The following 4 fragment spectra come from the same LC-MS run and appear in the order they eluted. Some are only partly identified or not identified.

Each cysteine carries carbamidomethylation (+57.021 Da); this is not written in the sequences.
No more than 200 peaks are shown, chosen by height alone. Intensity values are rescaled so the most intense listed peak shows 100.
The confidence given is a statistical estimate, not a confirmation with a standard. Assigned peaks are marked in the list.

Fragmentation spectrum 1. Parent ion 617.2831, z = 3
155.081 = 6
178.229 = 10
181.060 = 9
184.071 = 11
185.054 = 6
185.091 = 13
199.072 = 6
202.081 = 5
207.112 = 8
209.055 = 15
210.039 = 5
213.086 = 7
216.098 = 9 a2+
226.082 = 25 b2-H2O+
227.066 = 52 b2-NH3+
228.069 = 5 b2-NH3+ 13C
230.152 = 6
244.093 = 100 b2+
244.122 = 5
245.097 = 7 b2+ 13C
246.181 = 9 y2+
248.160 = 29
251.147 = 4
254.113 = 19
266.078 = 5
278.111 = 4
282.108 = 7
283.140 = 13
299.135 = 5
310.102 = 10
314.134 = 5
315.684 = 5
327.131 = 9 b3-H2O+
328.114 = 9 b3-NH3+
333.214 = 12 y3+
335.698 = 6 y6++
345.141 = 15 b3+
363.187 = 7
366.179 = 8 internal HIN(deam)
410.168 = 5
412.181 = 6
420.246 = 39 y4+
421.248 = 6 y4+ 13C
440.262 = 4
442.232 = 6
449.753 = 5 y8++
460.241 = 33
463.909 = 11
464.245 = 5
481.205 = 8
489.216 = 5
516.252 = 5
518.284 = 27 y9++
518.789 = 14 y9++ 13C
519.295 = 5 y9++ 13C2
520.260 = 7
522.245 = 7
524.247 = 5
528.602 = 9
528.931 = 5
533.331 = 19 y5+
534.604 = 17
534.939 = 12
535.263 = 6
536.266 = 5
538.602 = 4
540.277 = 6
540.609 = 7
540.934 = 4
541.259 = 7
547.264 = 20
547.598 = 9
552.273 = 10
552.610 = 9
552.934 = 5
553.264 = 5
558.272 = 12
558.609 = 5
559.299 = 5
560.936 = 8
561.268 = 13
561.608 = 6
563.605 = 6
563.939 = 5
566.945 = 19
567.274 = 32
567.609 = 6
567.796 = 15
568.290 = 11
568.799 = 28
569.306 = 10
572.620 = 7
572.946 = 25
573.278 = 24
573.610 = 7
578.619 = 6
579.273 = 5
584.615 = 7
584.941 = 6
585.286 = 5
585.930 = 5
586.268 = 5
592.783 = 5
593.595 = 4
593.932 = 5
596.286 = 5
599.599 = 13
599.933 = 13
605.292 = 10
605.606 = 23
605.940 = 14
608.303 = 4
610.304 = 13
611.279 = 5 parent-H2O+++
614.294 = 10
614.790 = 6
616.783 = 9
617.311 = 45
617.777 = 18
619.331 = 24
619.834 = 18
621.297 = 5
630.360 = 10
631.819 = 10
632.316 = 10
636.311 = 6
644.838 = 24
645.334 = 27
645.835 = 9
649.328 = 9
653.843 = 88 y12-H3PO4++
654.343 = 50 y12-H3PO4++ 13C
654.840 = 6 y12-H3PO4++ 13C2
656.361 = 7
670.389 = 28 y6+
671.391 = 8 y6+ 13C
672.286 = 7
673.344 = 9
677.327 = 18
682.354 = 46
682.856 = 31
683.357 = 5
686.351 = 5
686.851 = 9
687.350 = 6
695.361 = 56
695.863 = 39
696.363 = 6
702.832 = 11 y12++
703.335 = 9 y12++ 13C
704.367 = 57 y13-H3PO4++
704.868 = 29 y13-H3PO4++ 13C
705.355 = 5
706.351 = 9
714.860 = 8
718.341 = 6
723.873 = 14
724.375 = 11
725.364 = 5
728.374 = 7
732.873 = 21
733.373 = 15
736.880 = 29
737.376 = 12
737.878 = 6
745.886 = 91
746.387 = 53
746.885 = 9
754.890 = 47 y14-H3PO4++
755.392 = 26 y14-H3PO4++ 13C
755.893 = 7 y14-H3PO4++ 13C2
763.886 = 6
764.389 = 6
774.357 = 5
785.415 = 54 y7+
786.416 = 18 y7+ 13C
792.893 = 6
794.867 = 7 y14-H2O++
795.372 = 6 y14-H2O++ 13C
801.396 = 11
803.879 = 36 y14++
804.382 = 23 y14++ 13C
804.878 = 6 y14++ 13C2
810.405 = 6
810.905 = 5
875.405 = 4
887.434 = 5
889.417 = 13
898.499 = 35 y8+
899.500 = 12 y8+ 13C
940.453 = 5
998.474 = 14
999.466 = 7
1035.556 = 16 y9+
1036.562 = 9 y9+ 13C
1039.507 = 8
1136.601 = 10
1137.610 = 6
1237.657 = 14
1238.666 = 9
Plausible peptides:
1) DQTTSTT(ph)HIN(deam)HISSVK, probability 80%
2) anything else, probability 20%

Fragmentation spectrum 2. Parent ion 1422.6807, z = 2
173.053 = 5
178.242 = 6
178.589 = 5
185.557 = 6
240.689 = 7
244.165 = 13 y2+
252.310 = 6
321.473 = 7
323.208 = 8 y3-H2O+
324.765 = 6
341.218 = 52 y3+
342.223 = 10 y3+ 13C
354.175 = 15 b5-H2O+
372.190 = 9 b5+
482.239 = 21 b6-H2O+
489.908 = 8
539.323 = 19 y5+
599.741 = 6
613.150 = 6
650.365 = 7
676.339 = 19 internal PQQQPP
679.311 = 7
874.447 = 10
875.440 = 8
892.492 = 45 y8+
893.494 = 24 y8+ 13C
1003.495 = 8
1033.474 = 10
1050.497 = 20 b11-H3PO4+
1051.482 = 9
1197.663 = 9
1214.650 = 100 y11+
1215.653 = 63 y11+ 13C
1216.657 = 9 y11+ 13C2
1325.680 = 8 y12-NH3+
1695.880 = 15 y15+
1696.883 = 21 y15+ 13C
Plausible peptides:
1) GSGVAQS(ph)PQQQPQQQPPQPQQPTPPK selected as M+1, probability 80%
2) GS(ph)GVAQSPQQQPQQQPPQPQQPTPPK selected as M+1, probability 10%
These differ only in where the modification sits.

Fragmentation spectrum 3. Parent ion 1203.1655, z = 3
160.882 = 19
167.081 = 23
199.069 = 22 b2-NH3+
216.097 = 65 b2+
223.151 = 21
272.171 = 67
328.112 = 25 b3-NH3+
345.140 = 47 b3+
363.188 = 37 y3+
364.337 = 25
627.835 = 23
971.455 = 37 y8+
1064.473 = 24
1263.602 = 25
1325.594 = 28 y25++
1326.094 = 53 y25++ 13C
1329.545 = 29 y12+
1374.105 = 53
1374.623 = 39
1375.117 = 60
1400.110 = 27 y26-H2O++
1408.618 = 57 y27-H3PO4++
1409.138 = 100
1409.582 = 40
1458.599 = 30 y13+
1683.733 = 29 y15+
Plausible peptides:
1) SQETSCPS(ph)PASSVASHETPKEGADDFGEFQSEK selected as M+1, probability 70%
2) SQETSCPSPASSVASHET(ph)PKEGADDFGEFQSEK selected as M+1, probability 5%
3) SQETS(ph)CPSPASSVASHETPKEGADDFGEFQSEK selected as M+1, probability 5%
4) anything else, probability 20%
These differ only in where the modification sits.

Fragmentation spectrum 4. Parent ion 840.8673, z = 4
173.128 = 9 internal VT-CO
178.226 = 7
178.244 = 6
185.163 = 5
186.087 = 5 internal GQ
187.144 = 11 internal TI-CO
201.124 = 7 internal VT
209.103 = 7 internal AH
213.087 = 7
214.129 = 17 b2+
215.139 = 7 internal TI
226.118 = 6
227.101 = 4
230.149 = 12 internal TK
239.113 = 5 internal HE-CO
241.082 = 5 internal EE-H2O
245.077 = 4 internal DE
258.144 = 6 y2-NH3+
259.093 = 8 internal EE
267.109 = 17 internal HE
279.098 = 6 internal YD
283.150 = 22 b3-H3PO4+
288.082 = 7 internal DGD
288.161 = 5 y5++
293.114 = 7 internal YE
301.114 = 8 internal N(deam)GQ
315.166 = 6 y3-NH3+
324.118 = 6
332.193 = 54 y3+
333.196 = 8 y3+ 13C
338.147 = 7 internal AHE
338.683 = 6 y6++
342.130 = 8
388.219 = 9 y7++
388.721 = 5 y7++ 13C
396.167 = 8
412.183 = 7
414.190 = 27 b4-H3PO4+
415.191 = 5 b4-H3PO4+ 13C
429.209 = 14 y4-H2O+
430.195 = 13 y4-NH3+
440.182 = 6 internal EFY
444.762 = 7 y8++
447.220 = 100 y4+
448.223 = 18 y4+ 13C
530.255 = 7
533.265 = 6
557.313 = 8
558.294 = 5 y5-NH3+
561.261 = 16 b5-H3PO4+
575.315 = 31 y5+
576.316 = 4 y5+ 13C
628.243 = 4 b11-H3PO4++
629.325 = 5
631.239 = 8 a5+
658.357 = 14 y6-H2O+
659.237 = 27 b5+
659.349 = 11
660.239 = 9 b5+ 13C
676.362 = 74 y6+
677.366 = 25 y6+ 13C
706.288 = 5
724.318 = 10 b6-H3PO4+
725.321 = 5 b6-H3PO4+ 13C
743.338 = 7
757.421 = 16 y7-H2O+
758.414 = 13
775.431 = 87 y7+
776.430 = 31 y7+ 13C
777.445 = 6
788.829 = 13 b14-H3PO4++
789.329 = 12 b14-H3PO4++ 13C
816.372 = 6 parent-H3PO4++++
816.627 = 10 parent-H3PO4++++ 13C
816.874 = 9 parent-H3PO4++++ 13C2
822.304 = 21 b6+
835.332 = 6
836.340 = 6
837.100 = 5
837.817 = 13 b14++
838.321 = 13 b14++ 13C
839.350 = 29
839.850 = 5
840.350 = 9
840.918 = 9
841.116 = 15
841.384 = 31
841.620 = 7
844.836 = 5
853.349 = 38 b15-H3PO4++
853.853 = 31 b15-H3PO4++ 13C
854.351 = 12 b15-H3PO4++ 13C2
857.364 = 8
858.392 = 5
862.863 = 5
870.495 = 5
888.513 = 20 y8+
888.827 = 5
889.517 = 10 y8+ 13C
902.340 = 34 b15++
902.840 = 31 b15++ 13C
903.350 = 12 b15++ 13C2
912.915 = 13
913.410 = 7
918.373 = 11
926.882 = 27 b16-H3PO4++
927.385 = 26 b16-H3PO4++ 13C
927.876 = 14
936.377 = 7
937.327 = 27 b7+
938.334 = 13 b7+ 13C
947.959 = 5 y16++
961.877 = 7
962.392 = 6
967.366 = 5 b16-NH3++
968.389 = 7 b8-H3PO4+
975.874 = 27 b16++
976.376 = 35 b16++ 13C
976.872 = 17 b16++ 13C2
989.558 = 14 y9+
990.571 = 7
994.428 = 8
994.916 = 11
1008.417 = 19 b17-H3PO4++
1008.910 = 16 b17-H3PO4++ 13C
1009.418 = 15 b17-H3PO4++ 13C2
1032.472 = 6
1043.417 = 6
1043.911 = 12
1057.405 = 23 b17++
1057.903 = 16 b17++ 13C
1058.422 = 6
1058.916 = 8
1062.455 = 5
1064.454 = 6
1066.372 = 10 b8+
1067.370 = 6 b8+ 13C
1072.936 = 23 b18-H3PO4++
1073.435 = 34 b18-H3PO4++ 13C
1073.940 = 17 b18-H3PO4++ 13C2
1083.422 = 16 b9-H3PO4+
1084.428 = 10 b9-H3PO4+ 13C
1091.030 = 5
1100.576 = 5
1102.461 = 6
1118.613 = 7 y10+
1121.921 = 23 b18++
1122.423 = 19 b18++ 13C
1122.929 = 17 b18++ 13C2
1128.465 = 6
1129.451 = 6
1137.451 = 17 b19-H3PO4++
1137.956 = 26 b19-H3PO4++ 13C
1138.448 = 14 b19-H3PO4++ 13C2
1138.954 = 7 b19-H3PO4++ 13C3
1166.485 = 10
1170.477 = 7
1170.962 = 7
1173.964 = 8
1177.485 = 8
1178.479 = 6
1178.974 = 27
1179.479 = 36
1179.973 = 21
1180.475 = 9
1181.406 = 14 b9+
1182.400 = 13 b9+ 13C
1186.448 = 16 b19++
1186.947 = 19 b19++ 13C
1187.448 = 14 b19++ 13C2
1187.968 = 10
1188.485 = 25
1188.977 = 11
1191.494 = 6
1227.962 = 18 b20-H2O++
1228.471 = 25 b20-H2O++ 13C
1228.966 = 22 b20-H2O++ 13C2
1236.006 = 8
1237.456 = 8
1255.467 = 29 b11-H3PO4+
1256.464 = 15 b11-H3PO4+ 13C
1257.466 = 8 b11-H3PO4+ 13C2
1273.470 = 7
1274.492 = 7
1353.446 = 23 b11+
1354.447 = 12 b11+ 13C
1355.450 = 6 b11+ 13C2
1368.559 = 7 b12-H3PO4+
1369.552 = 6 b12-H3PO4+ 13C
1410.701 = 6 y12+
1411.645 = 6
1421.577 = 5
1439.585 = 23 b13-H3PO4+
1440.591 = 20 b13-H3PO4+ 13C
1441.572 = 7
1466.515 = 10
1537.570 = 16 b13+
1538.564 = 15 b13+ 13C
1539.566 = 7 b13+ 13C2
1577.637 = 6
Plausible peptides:
1) RGS(ph)MFYDEDGDLAHEFYEETIVTKN(deam)GQK, probability 90%

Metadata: Source species: Mus musculus. The sample: strain: C57; material: sensorimotor cortex homogenate; treatment: alpha-synuclein preformed fibrils; time: 3 months post-injection; extract: phosphopeptide enrichment (PolyMAC). Protein digestion was performed with trypsin. Instrument and fragmentation method: Orbitrap Fusion Lumos, HCD.